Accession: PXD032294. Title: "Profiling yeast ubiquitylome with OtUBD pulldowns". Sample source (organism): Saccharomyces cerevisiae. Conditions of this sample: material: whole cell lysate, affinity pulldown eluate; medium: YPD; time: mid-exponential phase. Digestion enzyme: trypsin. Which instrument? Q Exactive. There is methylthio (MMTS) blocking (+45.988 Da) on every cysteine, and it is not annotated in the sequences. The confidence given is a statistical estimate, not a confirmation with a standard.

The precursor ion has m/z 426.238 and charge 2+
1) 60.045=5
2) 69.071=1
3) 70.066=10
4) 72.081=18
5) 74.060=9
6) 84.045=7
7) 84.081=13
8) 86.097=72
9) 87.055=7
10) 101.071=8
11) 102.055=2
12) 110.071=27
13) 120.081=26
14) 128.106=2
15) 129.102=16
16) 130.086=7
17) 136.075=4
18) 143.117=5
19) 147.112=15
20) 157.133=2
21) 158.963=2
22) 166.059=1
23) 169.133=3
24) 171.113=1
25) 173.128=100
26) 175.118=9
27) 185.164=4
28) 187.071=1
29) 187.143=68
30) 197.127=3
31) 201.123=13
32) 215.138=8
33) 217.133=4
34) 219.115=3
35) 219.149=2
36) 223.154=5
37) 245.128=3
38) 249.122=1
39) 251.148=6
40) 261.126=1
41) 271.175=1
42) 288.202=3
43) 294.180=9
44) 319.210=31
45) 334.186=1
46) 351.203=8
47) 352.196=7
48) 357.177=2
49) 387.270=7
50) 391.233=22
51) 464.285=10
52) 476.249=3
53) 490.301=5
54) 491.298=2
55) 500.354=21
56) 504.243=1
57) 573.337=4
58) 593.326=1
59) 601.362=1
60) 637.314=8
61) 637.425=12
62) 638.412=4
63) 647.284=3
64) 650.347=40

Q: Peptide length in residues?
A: 7 residues.

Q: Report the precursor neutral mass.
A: That works out to 850.461 Da: (m/z − 1.00728) × 2.

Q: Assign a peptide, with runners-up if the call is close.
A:
1) TLM(ox)VPFK, 90%

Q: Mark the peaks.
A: y1 = 147.112, y2 = 294.180, y3 = 391.233, y4 = 490.301, b2 = 215.138, y1-H2O = 129.102, y1-NH3 = 130.086, y5-CH4SO = 573.337, b2-H2O = 197.127, a1 = 74.060, a2 = 187.143, immonium P = 70.066, immonium V = 72.081, immonium K-NH3 = 84.081, immonium L/I = 86.097, immonium F = 120.081
Likely also present: SLGELGFK, 2+, precursor 425.74. Ions: b2 = 201.123, y3 = 351.203, y4 = 464.285, y5 = 593.326, y6 = 650.347